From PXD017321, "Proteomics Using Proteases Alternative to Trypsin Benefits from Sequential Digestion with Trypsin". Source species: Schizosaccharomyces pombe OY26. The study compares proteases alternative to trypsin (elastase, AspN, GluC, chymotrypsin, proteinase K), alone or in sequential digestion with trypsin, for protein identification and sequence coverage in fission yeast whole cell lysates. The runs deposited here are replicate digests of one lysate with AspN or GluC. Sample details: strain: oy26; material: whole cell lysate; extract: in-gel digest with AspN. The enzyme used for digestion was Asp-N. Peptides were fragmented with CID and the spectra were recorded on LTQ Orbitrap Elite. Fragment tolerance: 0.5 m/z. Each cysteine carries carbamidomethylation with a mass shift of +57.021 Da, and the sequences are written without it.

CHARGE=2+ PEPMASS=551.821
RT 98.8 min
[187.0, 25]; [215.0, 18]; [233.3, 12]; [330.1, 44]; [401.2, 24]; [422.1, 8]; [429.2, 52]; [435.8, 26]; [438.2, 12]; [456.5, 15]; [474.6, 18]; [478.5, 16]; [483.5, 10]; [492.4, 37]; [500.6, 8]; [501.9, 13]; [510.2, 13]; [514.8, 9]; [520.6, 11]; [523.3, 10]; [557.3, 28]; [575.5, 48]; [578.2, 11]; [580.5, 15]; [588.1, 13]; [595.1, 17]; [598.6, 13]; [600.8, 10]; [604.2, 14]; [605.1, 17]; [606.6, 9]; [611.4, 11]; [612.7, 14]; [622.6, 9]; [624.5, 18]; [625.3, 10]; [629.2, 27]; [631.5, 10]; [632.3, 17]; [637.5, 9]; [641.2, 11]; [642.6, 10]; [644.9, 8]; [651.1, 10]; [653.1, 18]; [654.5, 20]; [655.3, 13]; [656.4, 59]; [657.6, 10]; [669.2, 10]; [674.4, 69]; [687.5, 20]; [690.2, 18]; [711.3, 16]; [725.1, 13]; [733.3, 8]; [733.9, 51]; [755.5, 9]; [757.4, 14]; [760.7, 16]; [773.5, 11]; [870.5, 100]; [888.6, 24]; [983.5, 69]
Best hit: DVDVVTKILT
ID confidence: near certain, 99%
Cleavages seen: 7 of 9; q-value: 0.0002; Source protein: SDO1-like protein C21C3.19 (SPBC21C3.19, Q9P7K6); Position in protein: 80-89; Organism: Schizosaccharomyces pombe; Residues the ladder does not order: D1-V2, T6-K7
Peak annotations:
- a2, 187.0
- b2, 215.0
- y2, 233.3
- b3, 330.1
- a4, 401.2
- b4, 429.2
- b9++, 492.4
- b5-H2O, 510.2
- y5-H2O, 557.3
- y5, 575.5
- y6, 674.4
- y7-H2O, 755.5
- b7, 757.4
- y7, 773.5
- b8, 870.5
- y8, 888.6
- b9, 983.5